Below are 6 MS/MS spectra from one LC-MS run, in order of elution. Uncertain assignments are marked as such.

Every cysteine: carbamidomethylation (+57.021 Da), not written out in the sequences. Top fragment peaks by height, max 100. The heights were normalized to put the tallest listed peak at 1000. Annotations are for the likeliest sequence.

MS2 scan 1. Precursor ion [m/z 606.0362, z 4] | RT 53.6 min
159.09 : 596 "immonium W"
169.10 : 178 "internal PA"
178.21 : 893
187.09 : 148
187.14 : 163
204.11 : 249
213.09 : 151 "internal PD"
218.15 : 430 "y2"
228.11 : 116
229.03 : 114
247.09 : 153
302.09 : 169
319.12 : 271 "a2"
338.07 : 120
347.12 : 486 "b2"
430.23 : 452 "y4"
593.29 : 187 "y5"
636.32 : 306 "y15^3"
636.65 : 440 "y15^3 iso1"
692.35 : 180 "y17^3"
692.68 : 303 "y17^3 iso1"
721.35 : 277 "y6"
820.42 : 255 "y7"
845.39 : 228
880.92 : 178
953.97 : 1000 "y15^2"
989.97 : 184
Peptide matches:
  WCPAPDCHHVVK(gg)VQYPDAK, good

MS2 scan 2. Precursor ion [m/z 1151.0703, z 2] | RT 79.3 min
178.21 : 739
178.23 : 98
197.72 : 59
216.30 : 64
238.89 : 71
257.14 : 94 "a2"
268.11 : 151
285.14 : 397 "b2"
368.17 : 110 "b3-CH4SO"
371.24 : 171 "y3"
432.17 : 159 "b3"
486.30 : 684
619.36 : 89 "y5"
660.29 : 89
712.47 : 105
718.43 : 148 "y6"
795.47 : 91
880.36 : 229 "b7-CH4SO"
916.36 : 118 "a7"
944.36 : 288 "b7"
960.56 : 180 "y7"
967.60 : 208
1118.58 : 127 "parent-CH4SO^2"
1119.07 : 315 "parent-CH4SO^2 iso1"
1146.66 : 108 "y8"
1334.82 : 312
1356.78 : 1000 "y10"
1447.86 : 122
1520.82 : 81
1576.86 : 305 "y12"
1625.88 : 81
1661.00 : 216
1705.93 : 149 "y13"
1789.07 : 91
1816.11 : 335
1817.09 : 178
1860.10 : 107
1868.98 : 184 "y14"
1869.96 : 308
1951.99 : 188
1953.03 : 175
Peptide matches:
  FHM(ox)YEGYPLWK(gg)VTFPVR selected as M+1, firm

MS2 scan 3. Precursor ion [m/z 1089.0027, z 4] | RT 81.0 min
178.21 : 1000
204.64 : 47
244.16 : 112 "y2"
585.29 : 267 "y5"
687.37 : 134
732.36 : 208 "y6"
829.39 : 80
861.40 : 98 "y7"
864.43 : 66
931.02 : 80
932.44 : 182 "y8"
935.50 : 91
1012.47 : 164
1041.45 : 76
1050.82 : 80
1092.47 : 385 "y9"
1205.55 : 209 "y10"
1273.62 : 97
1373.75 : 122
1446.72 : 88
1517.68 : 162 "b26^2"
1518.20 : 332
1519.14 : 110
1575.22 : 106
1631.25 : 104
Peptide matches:
  SDGTETSTNLHQK(gg)LYYHVLGTDQSEDILCAEFPDEPK selected as M+1, tentative

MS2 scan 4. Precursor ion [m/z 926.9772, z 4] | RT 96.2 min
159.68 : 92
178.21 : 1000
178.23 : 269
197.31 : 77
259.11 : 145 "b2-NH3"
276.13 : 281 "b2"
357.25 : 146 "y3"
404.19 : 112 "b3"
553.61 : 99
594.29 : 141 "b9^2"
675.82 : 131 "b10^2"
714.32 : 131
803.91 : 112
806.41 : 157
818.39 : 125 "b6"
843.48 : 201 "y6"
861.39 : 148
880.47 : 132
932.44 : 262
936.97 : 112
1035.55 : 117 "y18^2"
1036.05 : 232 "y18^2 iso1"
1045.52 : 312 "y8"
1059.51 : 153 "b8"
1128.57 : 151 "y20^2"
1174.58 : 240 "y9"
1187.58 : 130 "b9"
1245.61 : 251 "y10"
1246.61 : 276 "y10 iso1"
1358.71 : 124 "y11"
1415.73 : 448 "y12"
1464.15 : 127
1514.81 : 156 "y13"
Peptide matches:
  FQQGK(gg)DLQQYVSVVVLDEVGLAEDSPK(gg)M(ox)PLK, fair

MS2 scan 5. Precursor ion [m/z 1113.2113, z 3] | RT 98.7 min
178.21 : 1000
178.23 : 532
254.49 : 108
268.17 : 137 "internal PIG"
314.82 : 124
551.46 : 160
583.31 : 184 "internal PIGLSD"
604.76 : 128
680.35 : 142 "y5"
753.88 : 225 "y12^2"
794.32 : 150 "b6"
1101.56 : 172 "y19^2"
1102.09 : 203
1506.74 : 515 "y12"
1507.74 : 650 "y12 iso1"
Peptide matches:
  VYCENQPMLPIGLSDIPGEAMVK(gg)LYCPK selected as M+1, tentative

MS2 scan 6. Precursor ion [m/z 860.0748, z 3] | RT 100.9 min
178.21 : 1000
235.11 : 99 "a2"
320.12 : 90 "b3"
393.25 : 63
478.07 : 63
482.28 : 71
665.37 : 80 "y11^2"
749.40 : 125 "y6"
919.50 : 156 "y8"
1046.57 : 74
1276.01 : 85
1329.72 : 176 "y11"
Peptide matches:
  DFGYVCETEFPAK(gg)AVAEFLNR selected as M+1, tentative

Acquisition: Origin (species): Homo sapiens. The digesting enzyme was trypsin. Spectra from Orbitrap Fusion Lumos, fragmentation method HCD.